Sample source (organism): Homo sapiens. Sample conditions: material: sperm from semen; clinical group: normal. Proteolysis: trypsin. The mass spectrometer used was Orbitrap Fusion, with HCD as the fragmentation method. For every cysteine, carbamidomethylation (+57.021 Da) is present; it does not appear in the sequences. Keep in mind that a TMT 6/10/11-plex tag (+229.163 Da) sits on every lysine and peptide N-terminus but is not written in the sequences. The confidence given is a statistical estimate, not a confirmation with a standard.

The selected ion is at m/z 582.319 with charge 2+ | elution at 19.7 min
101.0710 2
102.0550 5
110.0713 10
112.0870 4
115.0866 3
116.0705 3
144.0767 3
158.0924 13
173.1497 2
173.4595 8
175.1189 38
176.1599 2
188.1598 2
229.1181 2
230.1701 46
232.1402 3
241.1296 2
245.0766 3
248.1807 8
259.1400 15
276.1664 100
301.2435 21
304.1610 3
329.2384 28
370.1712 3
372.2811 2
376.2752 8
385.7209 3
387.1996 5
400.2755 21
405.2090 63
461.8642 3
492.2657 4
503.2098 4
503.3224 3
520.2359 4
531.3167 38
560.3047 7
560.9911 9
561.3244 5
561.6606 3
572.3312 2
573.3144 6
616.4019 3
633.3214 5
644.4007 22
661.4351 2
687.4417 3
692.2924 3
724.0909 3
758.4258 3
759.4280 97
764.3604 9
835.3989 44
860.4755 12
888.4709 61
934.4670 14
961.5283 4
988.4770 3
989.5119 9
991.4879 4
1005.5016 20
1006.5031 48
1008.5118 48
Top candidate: VAMIDETR
Assignment confidence: high, 99%
Other possibilities: none
Molecular formula: C46[13C]4H87N12[15N]O16S
Monoisotopic mass: 1162.6219 Da
Intensity explained: 73%
Bond coverage: 7 of 7
Source protein: MICOS complex subunit MIC60 (IMMT, Q16891)
Position in protein: 645-652
Organism: Homo sapiens
Measured neutral mass: 1162.623 Da
Ions assigned:
101.0710 2 unassigned
102.0550 5 imm E
110.0713 10 unassigned
112.0870 4 imm R-NH3
115.0866 3 unassigned
116.0705 3 unassigned
144.0767 3 unassigned
158.0924 13 y1-NH3
173.1497 2 unassigned
173.4595 8 unassigned
175.1189 38 y1
176.1599 2 unassigned
188.1598 2 unassigned
229.1181 2 internal ID
230.1701 46 intact tag
232.1402 3 unassigned
241.1296 2 unassigned
245.0766 3 internal DE
248.1807 8 unassigned
259.1400 15 y2-NH3
276.1664 100 y2
301.2435 21 a1
304.1610 3 unassigned
329.2384 28 b1
370.1712 3 unassigned
372.2811 2 a2
376.2752 8 unassigned
385.7209 3 unassigned
387.1996 5 y3-H2O
400.2755 21 b2
405.2090 63 y3
461.8642 3 unassigned
492.2657 4 unassigned
503.2098 4 y4-NH3
503.3224 3 a3
520.2359 4 y4
531.3167 38 b3
560.3047 7 unassigned
560.9911 9 unassigned
561.3244 5 unassigned
561.6606 3 unassigned
572.3312 2 unassigned
573.3144 6 p-H2O²⁺
616.4019 3 a4
633.3214 5 y5
644.4007 22 b4
661.4351 2 unassigned
687.4417 3 unassigned
692.2924 3 unassigned
724.0909 3 unassigned
758.4258 3 unassigned
759.4280 97 b5
764.3604 9 y6
835.3989 44 y7
860.4755 12 a6
888.4709 61 b6
934.4670 14 unassigned
961.5283 4 a7
988.4770 3 unassigned
989.5119 9 b7
991.4879 4 unassigned
1005.5016 20 unassigned
1006.5031 48 unassigned
1008.5118 48 unassigned